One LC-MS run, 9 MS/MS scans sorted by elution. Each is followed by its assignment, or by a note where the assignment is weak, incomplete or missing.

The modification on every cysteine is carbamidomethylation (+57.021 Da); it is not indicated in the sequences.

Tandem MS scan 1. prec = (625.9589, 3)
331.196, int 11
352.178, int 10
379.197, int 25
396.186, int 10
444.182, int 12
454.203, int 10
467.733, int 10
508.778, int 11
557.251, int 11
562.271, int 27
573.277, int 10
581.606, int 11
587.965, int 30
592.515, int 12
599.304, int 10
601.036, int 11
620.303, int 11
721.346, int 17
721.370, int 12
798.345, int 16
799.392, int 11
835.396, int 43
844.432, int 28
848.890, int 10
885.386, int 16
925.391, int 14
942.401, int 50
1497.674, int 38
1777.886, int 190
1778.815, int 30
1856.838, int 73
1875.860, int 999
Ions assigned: y6++ = 467.733 | y16+ = 1778.815 | b9+ = 798.345 | b10+ +S = 885.386 | b11+ +G = 942.401 | precursor+ = 1875.860
Plausible peptides:
  PDGPGMTAASGKLY[+79.9663]QFR: 90%

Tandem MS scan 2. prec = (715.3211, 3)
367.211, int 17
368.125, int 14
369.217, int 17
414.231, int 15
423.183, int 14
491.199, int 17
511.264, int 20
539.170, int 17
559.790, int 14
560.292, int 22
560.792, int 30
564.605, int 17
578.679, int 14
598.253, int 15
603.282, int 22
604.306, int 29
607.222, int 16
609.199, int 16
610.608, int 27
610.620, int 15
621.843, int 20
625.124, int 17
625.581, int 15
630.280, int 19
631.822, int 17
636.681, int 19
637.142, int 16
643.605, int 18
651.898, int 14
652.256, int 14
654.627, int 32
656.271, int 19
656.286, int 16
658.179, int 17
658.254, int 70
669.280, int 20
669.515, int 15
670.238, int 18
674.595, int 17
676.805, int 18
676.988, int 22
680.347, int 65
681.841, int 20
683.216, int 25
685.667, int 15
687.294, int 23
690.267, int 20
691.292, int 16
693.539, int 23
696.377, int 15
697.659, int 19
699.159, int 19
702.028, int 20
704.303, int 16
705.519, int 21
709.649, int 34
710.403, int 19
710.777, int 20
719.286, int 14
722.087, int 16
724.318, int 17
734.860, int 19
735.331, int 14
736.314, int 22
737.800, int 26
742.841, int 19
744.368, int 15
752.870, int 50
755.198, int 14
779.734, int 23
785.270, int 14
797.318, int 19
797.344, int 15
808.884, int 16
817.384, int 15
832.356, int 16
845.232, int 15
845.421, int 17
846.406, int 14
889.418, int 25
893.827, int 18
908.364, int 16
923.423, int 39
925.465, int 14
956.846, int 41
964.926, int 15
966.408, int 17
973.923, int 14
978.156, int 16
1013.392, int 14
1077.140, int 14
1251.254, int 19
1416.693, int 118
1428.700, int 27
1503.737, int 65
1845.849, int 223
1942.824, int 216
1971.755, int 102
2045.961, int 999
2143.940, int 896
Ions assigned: y6+ = 696.377 | y9++ +THS = 511.264 | y10++ +P = 559.790 | y12++ +GS = 631.822 | y13++ +P = 680.347 | y14+ +G = 1416.693 | y15+ +S = 1503.737 | b3+ +SLS[+79.9663] = 368.125 | b8+ = 785.270 | y19-H3PO4+ = 1845.849 | y19-H3PO4++ = 923.423 | b7-H3PO4+ = 630.280 | b8-H3PO4+ = 687.294 | precursor-NH3+++ = 709.649 | precursor+ = 2143.940
Plausible peptides:
  SLS[+79.9663]SGESGPGSPTHSHSLSPR: 50%
  SLSS[+79.9663]GESGPGSPTHSHSLSPR: 20%
  S[+79.9663]LSSGESGPGSPTHSHSLSPR: 20%
The site of the modification is ambiguous.

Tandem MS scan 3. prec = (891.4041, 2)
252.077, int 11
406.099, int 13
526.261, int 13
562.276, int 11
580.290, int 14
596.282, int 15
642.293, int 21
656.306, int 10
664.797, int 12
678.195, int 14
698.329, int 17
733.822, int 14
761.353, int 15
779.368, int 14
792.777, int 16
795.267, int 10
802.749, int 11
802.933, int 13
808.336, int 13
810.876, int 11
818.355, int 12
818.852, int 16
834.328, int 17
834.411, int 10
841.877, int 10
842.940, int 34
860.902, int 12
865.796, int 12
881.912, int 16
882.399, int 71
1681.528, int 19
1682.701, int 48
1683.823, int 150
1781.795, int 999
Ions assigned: b5+ = 526.261 | b15++ = 818.355 | b8-H3PO4+ = 779.368 | precursor-H2O++ = 882.399 | precursor+ = 1781.795 | b15++ M+1 = 818.852
Plausible peptides:
  HTTSVSPS[+79.9663]PAGRS[+79.9663]PLK: 35%
  HTTSVS[+79.9663]PSPAGRS[+79.9663]PLK: 25%
The site of the modification is ambiguous.

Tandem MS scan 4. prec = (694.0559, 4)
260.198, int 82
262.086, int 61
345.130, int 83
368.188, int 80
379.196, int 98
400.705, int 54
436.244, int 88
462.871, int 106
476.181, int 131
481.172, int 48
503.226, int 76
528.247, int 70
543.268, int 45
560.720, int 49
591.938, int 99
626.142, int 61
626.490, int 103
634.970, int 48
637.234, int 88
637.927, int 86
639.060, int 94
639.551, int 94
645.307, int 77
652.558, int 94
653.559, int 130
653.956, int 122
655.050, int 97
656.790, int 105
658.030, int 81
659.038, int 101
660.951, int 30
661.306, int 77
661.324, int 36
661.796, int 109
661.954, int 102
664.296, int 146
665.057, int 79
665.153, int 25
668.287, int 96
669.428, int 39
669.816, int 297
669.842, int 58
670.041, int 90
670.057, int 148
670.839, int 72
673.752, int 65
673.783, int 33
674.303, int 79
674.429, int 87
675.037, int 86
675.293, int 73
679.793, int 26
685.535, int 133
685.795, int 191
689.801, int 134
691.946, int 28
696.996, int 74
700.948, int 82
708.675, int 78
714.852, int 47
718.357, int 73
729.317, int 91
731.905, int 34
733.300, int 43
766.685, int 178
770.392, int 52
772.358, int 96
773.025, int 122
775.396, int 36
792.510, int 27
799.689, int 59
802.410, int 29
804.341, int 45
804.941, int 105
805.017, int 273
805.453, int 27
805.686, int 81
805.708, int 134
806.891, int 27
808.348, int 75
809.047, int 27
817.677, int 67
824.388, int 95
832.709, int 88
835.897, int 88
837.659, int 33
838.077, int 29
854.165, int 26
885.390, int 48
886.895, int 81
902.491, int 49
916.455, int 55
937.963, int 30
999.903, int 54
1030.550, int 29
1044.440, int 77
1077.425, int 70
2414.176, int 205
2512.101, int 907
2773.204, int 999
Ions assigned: y2+ +LK = 260.198 | y6+ = 775.396 | y8++ +DD = 503.226 | y11++ +S[+79.9663]SS = 673.752 | y19+++ = 766.685 | y20+++ +D = 805.017 | y21+ +V = 2512.101 | b2+ +NM[+15.9949] = 262.086 | b4+ +VD = 476.181 | b17++ = 999.903 | y6-H2O++ = 379.196 | y15-H3PO4++ = 886.895 | b15-H3PO4++ = 835.897 | precursor-NH3++++ = 689.801 | precursor+ = 2773.204
Plausible peptides:
  NM[+15.9949]VDLVNTHHLHS[+79.9663]SSDDEDDRLK: 40%
  NM[+15.9949]VDLVNTHHLHSSS[+79.9663]DDEDDRLK: 25%
  NM[+15.9949]VDLVNTHHLHSS[+79.9663]SDDEDDRLK: 25%
The site of the modification is ambiguous.

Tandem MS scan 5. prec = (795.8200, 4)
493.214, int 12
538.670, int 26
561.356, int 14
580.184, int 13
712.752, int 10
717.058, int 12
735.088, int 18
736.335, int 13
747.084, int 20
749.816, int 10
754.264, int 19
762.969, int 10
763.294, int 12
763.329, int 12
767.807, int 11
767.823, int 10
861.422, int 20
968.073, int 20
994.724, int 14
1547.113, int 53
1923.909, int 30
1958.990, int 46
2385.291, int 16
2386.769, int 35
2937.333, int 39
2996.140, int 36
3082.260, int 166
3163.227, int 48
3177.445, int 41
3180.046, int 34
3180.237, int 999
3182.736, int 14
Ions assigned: y5+ = 561.356 | y14++ = 861.422 | y16+ +DS = 1923.909 | b9++ = 538.670 | b10-H3PO4++ = 580.184 | precursor+ = 3180.237
Plausible peptides:
  S[+79.9663]PQNDDHSDT[+79.9663]DSEENRDNQQFLTTVK: 25%
  S[+79.9663]PQNDDHS[+79.9663]DTDSEENRDNQQFLTTVK: 20%
  SPQNDDHS[+79.9663]DT[+79.9663]DSEENRDNQQFLTTVK: 5%
  S[+79.9663]PQNDDHSDTDS[+79.9663]EENRDNQQFLTTVK: 5%
The site of the modification is ambiguous.

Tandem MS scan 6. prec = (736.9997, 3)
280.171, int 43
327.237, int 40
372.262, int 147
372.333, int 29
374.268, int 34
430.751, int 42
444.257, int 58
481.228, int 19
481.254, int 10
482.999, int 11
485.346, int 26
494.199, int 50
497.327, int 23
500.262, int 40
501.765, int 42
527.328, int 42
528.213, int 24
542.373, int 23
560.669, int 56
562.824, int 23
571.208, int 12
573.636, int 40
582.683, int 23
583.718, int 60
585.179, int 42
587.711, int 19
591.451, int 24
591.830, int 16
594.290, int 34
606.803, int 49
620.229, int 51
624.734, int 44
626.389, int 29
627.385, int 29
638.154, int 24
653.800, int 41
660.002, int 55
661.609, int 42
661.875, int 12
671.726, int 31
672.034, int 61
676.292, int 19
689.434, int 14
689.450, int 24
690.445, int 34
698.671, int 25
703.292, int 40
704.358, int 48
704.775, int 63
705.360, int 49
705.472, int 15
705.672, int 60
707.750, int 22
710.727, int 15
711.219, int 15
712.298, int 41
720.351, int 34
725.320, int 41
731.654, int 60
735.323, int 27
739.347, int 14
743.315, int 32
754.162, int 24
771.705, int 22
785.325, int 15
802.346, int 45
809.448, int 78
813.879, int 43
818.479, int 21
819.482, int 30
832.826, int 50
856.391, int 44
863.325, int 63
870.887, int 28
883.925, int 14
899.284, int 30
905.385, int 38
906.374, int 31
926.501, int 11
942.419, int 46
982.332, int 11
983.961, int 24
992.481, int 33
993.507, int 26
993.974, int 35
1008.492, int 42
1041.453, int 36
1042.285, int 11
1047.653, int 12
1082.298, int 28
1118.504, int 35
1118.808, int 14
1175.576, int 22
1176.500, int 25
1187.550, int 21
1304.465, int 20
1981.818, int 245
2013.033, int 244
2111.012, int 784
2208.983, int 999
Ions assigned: y3+ +PKK = 372.262 | y4+ +I = 485.346 | y5+ +G = 542.373 | y6+ +F = 689.434 | y7+ +E = 818.479 | y10+ +SDS[+79.9663] = 1187.550 | y17+ = 1981.818 | b3+ +KVV = 327.237 | b5+ +EA = 527.328 | b6+ +V = 626.389 | y8-H3PO4++ = 444.257 | y9-H3PO4++ = 501.765 | y13-H3PO4++ = 743.315 | y14-H2O++ = 832.826 | y17-H3PO4++ = 942.419 | b8-H3PO4+ = 809.448 | b14-H3PO4++ = 785.325 | precursor+ = 2208.983
Plausible peptides:
  KVVEAVNS[+79.9663]DSDS[+79.9663]EFGIPKK: 75%
  KVVEAVNSDS[+79.9663]DS[+79.9663]EFGIPKK: 20%
The site of the modification is ambiguous.

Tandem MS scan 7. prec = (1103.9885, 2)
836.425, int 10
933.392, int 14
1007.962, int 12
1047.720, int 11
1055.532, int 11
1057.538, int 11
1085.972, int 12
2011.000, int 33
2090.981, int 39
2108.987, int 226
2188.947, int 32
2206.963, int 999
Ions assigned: no ion series assigned
Plausible peptides: no confident match

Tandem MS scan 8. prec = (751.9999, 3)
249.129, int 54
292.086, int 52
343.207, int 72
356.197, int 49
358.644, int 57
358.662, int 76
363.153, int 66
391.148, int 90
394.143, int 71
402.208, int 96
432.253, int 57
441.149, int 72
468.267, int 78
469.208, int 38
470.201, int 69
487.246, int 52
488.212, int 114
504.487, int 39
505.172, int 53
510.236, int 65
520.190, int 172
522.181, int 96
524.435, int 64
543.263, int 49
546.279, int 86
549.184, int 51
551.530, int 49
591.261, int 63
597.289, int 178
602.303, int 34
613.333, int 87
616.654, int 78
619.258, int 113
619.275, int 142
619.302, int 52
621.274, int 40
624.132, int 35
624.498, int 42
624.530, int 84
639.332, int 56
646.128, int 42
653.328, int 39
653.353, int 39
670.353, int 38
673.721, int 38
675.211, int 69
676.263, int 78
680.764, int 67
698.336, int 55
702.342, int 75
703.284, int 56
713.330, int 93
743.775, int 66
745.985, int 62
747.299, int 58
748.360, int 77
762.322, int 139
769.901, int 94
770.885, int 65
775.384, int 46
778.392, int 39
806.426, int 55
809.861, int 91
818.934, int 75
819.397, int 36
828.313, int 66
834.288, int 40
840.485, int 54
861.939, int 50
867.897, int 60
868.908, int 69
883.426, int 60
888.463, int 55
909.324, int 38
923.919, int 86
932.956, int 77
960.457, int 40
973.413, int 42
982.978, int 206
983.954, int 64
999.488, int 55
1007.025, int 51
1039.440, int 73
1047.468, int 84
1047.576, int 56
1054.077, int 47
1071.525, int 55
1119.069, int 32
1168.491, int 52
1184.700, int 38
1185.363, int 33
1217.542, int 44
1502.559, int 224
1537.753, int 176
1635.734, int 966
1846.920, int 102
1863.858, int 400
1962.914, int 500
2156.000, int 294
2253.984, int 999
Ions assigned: y5+ = 613.333 | y6+ +G = 670.353 | y9+ +TS[+79.9663]T = 1039.440 | y10+ +E = 1168.491 | y14+ = 1635.734 | y15++ +V = 867.897 | y16+ +E = 1863.858 | y17+ +V = 1962.914 | y18++ +M = 1047.468 | b3+ +CMV = 391.148 | b4+ +E = 520.190 | b5+ +V = 619.258 | b8+ +PQE = 973.413 | y6-NH3+ = 653.328 | y14-H3PO4+ = 1537.753 | y14-NH3++ = 809.861 | y16-H3PO4++ = 883.426 | y16-NH3++ = 923.919 | a3+ = 363.153 | a5+ = 591.261 | precursor-H2O+++ = 745.985 | precursor+ = 2253.984 | int PQELE = 597.289 | int PQELET = 698.336
Plausible peptides:
  CMVEVPQELETS[+79.9663]TGHSLEK: 50%
  CMVEVPQELET[+79.9663]STGHSLEK: 30%
  CMVEVPQELETST[+79.9663]GHSLEK: 20%
The site of the modification is ambiguous.

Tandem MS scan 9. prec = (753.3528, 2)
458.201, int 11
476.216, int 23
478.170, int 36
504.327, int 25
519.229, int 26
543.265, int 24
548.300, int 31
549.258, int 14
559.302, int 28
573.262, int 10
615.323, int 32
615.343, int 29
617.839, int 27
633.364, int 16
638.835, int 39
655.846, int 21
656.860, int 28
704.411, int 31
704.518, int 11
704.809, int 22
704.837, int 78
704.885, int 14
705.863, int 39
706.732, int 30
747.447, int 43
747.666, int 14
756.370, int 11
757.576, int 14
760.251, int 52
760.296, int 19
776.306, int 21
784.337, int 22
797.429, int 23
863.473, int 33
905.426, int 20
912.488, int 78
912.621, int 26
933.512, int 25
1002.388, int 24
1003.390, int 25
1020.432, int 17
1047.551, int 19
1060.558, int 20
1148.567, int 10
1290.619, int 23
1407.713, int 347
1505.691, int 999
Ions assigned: y4+ = 504.327 | y5+ +E = 633.364 | y9+ = 1047.551 | b6+ = 760.251 | b8+ +IE = 1002.388 | y5-H2O+ = 615.343 | b4-H3PO4+ = 476.216 | b8+ M+1 = 1003.390
Plausible peptides:
  KYS[+79.9663]DADIEPFLK: 80%
  KY[+79.9663]SDADIEPFLK: 10%
The site of the modification is ambiguous.

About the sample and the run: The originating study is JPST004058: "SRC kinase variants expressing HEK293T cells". Source species: Homo sapiens. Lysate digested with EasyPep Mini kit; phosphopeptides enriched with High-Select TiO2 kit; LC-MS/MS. Conditions of this sample: strain: HEK293T; material: cell lysate; extract: TiO2 phosphopeptide enrichment; genotype: GFP only (control). The protease here was trypsin.